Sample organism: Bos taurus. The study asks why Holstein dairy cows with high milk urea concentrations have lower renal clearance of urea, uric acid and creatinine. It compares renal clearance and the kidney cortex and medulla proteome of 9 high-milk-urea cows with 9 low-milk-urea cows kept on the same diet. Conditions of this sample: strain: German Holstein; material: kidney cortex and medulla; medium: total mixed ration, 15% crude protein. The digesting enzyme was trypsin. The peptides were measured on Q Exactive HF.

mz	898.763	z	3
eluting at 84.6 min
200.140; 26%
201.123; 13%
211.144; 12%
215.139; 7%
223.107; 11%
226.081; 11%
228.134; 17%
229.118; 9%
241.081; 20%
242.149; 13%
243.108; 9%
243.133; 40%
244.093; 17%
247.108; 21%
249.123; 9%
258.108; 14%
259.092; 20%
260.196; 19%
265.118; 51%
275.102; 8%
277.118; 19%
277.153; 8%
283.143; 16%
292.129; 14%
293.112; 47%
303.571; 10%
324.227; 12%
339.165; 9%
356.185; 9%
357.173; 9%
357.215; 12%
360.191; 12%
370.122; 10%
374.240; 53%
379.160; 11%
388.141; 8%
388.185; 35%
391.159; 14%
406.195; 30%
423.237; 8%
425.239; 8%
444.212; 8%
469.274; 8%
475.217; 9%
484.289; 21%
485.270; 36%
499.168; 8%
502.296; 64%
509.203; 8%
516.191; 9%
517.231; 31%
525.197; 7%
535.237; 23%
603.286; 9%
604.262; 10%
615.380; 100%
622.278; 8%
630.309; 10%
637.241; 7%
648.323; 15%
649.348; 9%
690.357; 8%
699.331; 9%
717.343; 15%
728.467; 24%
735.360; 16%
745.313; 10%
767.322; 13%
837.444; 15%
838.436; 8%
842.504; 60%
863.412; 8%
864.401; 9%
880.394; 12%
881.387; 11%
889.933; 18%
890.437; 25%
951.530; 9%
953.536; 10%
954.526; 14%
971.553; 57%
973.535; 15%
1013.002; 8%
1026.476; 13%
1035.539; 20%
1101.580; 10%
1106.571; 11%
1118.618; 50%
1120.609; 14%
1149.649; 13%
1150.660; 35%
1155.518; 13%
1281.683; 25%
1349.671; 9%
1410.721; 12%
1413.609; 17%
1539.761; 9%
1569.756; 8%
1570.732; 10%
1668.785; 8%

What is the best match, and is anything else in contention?
EYLELSYQEEEYFENIIQNLK, 99%

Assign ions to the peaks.
615.380 -> y5, 502.296 -> y4, 842.504 -> y7, 971.553 -> y8, 374.240 -> y3, 265.118 -> a2, 1118.618 -> y9, 293.112 -> b2, 243.133 -> int LE, 485.270 -> y4-17, 388.185 -> b3-18, 517.231 -> b4-18, 406.195 -> b3, 200.140 -> int NI-28, 1281.683 -> y10, 890.437 -> y14-18^2+ M+1, 728.467 -> y6, 535.237 -> b4, 484.289 -> y4-18, 241.081 -> int EE-18, 259.092 -> int EE, 260.196 -> y2, 277.118 -> int FE, 889.933 -> y14-18^2+, 1413.609 -> b11, 228.134 -> int NI, 244.093 -> int EN, 735.360 -> b6, 648.323 -> b5, 717.343 -> b6-18, 292.129 -> int YQ, 258.108 -> int QE, 954.526 -> y8-17, 391.159 -> int FEN, 242.149 -> int IQ, 1155.518 -> b9, 1026.476 -> b8, 201.123 -> int LS, 357.215 -> y3-17, 1410.721 -> y11, 226.081 -> int EN-18, 379.160 -> int SYQ, 630.309 -> b5-18, 1101.580 -> y9-17, 953.536 -> y8-18, 243.108 -> int QN, 249.123 -> int FE-28, 1539.761 -> y12, 339.165 -> int ENI-18, 516.191 -> int QEEE, 357.173 -> int ENI, 275.102 -> b2-18, 469.274 -> int NIIQ, 277.153 -> int YL, 215.139 -> int LE-28

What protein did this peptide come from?
Neprilysin (MME, E1BPL8), residues 496 to 516.

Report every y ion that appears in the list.
y2, y3, y4, y5, y6, y7, y8, y9, y10, y11 and y12.

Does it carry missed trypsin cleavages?
None.

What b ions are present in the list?
b2, b3, b4, b5, b6, b8, b9 and b11.